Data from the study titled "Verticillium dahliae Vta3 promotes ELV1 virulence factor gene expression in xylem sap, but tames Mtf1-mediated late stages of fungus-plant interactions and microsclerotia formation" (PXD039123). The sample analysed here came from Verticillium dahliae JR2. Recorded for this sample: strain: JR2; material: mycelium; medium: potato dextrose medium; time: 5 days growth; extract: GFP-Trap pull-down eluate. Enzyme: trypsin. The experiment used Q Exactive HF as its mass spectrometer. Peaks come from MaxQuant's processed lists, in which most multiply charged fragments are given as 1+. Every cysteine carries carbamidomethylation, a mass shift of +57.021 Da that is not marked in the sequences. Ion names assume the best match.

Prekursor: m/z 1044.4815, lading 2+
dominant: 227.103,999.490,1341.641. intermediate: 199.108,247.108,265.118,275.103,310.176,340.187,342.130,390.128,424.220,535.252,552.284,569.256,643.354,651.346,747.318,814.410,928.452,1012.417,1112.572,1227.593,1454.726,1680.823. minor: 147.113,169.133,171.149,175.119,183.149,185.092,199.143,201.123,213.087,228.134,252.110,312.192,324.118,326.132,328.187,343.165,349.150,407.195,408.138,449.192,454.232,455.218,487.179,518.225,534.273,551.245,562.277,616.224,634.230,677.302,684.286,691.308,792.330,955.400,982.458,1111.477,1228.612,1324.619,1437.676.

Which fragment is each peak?
147.113 -> y1 +K | 310.176 -> y2 +Y | 424.220 -> y3 +N | 651.346 -> y5 +VQ | 814.410 -> y6 +Y | 928.452 -> y7 +N | 999.490 -> y8 +A | 1112.572 -> y9 +I | 1227.593 -> y10 +D | 1341.641 -> y11 +N | 1454.726 -> y12 +I | 1680.823 -> y14 +PE | 408.138 -> b3 +EYD | 634.230 -> b5 +PE | 747.318 -> b6 +I | 407.195 -> y3-17 | 535.252 -> y4-17 | 982.458 -> y8-17 | 1324.619 -> y11-17 | 275.103 -> b2-18 | 390.128 -> b3-18 | 487.179 -> b4-18 | 616.224 -> b5-18 | 265.118 -> a2 | 185.092 -> DP-28 internal | 199.108 -> PE-28 internal | 213.087 -> DP internal | 227.103 -> PE internal | 228.134 -> IN internal | 324.118 -> DPE-18 internal | 340.187 -> PEI internal | 342.130 -> DPE internal | 349.150 -> ANY internal | 454.232 -> PEIN internal | 569.256 -> PEIND internal

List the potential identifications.
EYDPEINDIANYVQNYK
Confidence: secure, 99%

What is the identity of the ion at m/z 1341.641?
The peak at m/z 1341.641 is the ion y11, which here means the last 11 residues (NDIANYVQNYK), charge 1+.

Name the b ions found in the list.
b3, b5 and b6.

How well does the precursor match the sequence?
The mass error is 0.0 ppm, as the calculated m/z is 1044.4815.